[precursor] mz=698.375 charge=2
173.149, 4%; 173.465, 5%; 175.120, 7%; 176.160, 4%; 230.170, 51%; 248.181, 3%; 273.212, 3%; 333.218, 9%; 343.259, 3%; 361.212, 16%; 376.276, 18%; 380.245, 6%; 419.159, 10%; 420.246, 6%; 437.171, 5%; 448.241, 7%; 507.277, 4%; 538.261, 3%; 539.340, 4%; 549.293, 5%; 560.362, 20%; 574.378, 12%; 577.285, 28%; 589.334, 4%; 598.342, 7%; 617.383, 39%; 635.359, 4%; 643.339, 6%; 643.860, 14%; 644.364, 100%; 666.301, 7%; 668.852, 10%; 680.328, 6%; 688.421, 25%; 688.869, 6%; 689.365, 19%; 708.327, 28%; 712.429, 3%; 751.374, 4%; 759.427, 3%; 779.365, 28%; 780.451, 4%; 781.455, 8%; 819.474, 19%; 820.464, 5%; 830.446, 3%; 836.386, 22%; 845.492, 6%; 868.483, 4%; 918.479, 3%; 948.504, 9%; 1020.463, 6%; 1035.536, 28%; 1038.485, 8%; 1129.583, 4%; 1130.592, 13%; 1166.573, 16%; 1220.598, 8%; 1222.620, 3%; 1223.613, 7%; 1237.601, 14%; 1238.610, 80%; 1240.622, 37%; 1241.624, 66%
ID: [TMT6plex]-MSEMAGPSK[TMT6plex]
Assignment confidence: almost certain, 99%
Runners-up: none close
Mods: a TMT 6/10/11-plex tag on the N-terminus and a TMT 6/10/11-plex tag on K9 | Formula: C53[13C]8H104N12[15N]2O18S2 | Calculated monoisotopic mass: 1394.7304 Da | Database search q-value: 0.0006 | Peptide ends: one end was not made by the enzyme | Order not shown by the fragments: P7-S8
Ion assignments:
* 230.170 = cleaved tag
* 333.218 = a1
* 361.212 = b1
* 376.276 = y1
* 419.159 = SEMA internal
* 420.246 = a2
* 448.241 = b2
* 549.293 = a3
* 560.362 = y3
* 577.285 = b3
* 617.383 = y4
* 680.328 = a4
* 688.421 = y5
* 689.365 = precursor-H2O 2+
* 708.327 = b4
* 751.374 = a5
* 779.365 = b5
* 836.386 = b6
* 948.504 = y7
* 1020.463 = b8
* 1035.536 = y8

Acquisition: The sample material stems from Chlamydomonas reinhardtii. Conditions of this sample: material: extracellular vesicles from culture medium. The digest was prepared with trypsin. Spectra from Orbitrap Fusion, fragmentation method HCD.